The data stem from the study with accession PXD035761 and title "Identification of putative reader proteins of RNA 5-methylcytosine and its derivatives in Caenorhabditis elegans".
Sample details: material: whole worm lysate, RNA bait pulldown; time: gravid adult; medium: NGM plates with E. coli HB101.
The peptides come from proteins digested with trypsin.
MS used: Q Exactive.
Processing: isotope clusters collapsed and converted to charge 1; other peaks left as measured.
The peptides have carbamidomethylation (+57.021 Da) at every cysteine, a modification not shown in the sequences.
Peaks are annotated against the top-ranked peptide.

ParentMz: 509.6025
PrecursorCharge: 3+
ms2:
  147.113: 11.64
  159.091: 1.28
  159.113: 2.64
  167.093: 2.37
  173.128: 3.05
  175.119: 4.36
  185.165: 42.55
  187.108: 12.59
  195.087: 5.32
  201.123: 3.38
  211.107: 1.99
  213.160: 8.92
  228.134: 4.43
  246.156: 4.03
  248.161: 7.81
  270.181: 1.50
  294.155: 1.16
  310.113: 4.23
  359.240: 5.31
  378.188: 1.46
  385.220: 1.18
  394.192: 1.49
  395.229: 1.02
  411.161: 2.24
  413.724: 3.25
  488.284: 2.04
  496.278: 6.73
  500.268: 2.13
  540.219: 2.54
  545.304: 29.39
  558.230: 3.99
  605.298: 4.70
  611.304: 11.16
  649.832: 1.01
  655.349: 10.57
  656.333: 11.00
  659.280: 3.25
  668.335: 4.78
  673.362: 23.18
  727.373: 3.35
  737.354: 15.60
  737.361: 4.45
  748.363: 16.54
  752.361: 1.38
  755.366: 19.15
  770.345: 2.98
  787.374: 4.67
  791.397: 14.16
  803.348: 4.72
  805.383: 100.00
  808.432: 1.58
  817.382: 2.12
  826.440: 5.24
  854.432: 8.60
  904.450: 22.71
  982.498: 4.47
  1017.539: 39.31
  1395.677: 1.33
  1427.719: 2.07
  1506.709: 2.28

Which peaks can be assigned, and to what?
m/z 175.119: y1 +R
m/z 246.156: y2 +A
m/z 359.240: y3 +L
m/z 488.284: y4 +E
m/z 545.304: y5 +G
m/z 673.362: y6 +Q
m/z 1427.719: y13
m/z 385.220: b3 +VER
m/z 668.335: b6 +PGE
m/z 755.366: b7 +S
m/z 378.188: b7++
m/z 854.432: b8 +V
m/z 982.498: b9 +Q
m/z 655.349: y6-H2O
m/z 656.333: y6-NH3
m/z 211.107: b2-H2O
m/z 737.361: b7-H2O
m/z 201.123: a2
m/z 727.373: a7
m/z 826.440: a8

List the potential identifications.
1) VERPGESVQGELAR [99%]

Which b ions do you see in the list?
b3, b6, b7, b8 and b9.

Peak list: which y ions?
y1, y2, y3, y4, y5, y6 and y13.

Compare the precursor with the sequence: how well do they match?
We calculate m/z 509.6022, so the error is +0.5 ppm.

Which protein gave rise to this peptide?
Mediator of RNA polymerase II transcription subunit 13 (let-19, Q93442), residues 2353 to 2366.